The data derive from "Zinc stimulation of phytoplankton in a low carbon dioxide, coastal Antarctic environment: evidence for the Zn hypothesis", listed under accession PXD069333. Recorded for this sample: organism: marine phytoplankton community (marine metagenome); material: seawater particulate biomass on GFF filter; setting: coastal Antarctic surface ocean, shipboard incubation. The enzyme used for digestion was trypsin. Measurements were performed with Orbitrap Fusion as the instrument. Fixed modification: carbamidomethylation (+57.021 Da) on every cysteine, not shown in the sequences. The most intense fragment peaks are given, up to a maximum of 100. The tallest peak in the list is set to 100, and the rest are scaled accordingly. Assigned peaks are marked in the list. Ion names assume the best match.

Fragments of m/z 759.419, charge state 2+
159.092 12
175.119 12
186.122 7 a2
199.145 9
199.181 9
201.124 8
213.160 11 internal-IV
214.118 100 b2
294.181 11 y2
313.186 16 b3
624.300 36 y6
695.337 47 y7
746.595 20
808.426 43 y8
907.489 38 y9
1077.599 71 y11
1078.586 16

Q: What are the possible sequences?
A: VNVQGIVLAGSADFK
Posterior probability: 99%

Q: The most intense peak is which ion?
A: Peak m/z 214.118 -> b2: the first 2 residues (VN), charge 1+.